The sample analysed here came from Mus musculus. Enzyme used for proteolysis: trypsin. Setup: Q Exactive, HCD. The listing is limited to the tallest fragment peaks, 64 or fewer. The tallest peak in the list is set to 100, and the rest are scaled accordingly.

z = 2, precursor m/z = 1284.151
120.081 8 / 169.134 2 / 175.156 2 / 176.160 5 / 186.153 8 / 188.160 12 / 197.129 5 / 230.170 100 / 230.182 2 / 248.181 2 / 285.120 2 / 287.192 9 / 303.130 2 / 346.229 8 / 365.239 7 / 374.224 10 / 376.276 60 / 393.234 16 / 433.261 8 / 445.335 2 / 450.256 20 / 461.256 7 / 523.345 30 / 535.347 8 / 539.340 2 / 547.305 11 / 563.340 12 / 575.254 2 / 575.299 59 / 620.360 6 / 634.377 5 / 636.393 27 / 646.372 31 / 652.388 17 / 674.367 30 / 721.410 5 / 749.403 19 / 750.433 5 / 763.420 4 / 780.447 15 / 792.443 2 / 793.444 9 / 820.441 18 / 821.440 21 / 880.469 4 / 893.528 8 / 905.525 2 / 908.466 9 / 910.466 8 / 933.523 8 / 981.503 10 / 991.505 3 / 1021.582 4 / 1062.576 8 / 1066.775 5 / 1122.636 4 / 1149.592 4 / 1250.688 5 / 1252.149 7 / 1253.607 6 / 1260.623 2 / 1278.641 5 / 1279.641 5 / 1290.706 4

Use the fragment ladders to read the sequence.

Given a precursor m/z of 1284.151 and a charge of 2+, the neutral mass equals 2566.287 Da.

y-ion ladder, read starting at the C-terminus, from H2O plus a proton (19.018):
y1 376.276: +357.258 = K(+229.16)
y2 523.345: +147.069 = F
y3 652.388: +129.043 = E
y4 780.447: +128.059 = Q
y5 893.528: +113.081 = L/I
y6 1021.582: +128.054 = Q
y7 1122.636: +101.054 = T
y8 1250.688: +128.052 = Q
What is left from the last y ion to MH+: 1316.61 = a gap (residues unknown)

We read the b series from the N-terminus, starting from a proton (1.007):
b1 287.192: +286.185 = G with the terminal +229.16
b2 374.224: +87.032 = S
b3 461.256: +87.032 = S
b4 575.299: +114.043 = N
b5 674.367: +99.068 = V
b6 821.440: +147.073 = F
b7 908.466: +87.026 = S

Joining the ladders at b 908.466 and y 1250.688: 409.15 = a gap (residues unknown)

Putting the steps together: [TMT6plex]-GSSNVFS{409.15}QTQLQEFK[TMT6plex]. This is not a full sequence. L stands for leucine or isoleucine, which have the same mass.

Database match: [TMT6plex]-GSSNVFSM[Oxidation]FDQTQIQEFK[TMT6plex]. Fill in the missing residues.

M[Oxidation]FD accounts for the 409.15 gap (calc. 409.131).
Its calculated mass is 2566.278 Da, and the precursor gives 2566.287.

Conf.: very high
Fragment assignments: 230.17 = tag ion; 376.28 = y1; 575.30 = b4; 646.37 = a5; 523.35 = y2; 674.37 = b5; 821.44 = b6; 652.39 = y3; 780.45 = y4; 547.31 = a4; 374.22 = b2; 908.47 = b7; 793.44 = a6; 287.19 = b1; 433.26 = a3; 120.08 = imm F; 893.53 = y5; 346.23 = a2; 461.26 = b3; 1252.15 = precursor-CH4SO^2; 1253.61 = b10-CH4SO; 634.38 = y3-H2O; 1250.69 = y8; 880.47 = a7; 763.42 = y4-NH3; 1021.58 = y6; 1122.64 = y7; 991.51 = b8-CH4SO